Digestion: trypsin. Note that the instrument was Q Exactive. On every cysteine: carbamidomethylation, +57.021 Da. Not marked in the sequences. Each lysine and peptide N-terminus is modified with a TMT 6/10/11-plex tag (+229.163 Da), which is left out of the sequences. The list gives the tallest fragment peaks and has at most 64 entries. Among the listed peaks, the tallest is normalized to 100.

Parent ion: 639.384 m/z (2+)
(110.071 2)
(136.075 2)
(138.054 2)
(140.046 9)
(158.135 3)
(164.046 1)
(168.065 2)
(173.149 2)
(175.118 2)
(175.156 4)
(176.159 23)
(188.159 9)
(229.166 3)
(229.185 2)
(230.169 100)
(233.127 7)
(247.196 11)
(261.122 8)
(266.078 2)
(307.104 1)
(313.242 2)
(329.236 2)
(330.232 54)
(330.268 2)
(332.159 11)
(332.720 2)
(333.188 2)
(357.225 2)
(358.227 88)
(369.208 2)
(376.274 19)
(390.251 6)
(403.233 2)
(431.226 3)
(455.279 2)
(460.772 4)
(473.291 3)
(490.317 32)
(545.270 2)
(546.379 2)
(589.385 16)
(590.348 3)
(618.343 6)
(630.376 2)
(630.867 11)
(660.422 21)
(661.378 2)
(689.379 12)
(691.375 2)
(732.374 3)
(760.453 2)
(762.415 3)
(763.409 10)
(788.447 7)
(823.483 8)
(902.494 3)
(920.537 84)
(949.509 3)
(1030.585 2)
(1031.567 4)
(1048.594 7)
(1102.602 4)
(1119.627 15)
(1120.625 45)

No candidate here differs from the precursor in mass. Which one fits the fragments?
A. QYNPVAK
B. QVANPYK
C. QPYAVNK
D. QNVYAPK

Option C, QPYAVNK.

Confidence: 99%
Annotation: whole tag = 230.169; b1+ = 358.227; y6+ = 920.537; a1+ = 330.232; y2+ = 490.317; y4+ = 660.422; y1+ = 376.274; y3+ = 589.385; b4+ = 689.379; internal PYA = 332.159; parent-NH3++ = 630.867; y5+ = 823.483; internal PY = 261.122; b5+ = 788.447; internal PY-CO = 233.127; b3+ = 618.343; y6++ = 460.772; a3+ = 590.348; internal PYAV = 431.226; y2-NH3+ = 473.291; b6+ = 902.494; b2+ = 455.279; parent-H2O++ = 630.376; imm. Y = 136.075; internal PYAVN = 545.270; a5+ = 760.453